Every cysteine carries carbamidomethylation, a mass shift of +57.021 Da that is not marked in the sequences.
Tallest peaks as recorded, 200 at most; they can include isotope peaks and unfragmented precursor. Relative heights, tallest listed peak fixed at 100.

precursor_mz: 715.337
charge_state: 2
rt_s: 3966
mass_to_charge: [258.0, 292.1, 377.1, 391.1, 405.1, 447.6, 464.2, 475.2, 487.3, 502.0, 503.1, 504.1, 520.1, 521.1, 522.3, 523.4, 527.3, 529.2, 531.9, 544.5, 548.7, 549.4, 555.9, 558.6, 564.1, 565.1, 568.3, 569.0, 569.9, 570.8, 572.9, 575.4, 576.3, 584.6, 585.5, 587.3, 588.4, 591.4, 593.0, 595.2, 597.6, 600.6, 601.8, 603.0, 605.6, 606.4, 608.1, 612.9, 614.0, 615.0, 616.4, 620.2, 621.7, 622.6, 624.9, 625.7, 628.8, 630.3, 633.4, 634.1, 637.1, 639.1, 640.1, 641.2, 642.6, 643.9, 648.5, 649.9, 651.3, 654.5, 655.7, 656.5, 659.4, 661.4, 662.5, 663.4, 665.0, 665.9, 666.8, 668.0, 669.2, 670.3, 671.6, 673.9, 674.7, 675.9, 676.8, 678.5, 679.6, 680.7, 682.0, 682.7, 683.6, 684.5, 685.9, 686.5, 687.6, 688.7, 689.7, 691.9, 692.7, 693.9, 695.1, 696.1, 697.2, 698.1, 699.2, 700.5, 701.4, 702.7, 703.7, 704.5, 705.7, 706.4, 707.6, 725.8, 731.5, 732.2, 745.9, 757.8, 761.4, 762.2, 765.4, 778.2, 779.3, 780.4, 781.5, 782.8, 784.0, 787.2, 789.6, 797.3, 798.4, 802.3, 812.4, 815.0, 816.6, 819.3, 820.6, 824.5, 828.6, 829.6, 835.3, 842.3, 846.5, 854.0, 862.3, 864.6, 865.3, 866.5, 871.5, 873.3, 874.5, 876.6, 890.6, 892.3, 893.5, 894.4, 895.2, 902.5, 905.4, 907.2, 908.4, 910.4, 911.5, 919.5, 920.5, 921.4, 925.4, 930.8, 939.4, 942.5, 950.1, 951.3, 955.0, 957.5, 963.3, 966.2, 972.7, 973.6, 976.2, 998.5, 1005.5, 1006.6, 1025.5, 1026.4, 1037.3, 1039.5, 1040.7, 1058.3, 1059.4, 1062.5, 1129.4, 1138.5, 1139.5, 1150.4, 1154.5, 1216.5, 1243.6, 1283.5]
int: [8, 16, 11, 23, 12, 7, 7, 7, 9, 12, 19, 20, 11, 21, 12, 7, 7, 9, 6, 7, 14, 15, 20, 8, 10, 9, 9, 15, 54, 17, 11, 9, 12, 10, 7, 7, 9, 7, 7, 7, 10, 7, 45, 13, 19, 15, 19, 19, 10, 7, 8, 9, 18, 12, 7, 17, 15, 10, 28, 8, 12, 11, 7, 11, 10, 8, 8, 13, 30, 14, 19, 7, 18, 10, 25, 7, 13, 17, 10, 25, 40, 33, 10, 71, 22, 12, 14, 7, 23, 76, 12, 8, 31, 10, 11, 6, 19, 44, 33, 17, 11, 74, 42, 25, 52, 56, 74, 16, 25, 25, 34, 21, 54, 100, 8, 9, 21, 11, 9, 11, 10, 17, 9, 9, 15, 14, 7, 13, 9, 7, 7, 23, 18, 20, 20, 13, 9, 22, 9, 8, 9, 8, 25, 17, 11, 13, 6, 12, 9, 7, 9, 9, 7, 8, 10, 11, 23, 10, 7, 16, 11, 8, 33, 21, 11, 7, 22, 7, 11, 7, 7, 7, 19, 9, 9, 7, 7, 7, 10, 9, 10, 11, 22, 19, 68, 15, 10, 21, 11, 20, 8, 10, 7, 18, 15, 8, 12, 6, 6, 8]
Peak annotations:
b3: 292.1
y3: 391.1
b4: 405.1
b5: 520.1
y9²⁺: 569.9
b6: 633.4
y10²⁺: 651.3
y5: 669.2
precursor-H2O²⁺: 706.4
b7: 761.4
y6: 797.3
b8: 908.4
y7: 910.4
y7 isotope: 911.5
y8: 1025.5
y8 isotope: 1026.4
b9: 1039.5
y9: 1138.5
y9 isotope: 1139.5
b10: 1154.5
b11: 1283.5
ID: AGYIDLQFMDEK (confidence 0.99)
Modifications: none | Elemental formula: C64H96N14O21S | Cleavages seen: 10 of 11 | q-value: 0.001 | Precursor neutral mass: 1428.659 Da | Peptide ends: one end was not made by the enzyme | Residues whose order the peaks leave open: A1-G2

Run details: Protein cleavage by trypsin. Fragmentation type: CID. Fragments were measured at unit resolution, so match them within 0.5 m/z.